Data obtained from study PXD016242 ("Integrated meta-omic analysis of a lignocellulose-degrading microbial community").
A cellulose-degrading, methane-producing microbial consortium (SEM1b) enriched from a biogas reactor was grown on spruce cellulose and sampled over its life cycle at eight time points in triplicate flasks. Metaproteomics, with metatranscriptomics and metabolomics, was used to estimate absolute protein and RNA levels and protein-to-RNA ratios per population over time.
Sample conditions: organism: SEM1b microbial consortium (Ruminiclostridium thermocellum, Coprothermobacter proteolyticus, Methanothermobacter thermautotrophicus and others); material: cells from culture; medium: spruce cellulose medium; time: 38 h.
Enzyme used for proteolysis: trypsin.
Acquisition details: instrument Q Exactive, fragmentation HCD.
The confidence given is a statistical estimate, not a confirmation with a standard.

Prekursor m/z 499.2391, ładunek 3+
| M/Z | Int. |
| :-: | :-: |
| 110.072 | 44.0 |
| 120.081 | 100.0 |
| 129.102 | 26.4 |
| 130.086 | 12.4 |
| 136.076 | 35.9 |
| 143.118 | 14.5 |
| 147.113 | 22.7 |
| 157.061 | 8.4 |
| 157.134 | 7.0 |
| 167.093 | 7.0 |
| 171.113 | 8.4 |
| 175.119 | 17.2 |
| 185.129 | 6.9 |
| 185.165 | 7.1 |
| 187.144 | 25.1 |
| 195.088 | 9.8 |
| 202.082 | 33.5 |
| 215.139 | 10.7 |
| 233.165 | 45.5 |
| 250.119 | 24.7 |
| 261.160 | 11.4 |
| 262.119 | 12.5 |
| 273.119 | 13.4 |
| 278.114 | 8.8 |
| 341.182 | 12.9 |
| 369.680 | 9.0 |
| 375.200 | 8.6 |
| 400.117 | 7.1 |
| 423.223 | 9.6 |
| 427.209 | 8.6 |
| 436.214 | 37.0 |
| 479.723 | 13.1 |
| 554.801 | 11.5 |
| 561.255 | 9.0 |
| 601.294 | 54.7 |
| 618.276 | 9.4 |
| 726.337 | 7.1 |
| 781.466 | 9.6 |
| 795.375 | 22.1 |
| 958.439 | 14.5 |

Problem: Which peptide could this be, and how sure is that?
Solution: LFNYYGHPEAER (confidence 99%)

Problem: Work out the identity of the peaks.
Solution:
110.072 → Imm-H
120.081 → Imm-F
136.076 → Imm-Y
167.093 → internal GH-CO
175.119 → y1
195.088 → internal GH
233.165 → a2
250.119 → internal NY-CO
261.160 → b2
262.119 → internal FN
278.114 → internal NY
369.680 → y6++
375.200 → b3
479.723 → y8++
561.255 → b9++
601.294 → y5
618.276 → y10++
795.375 → y7
958.439 → y8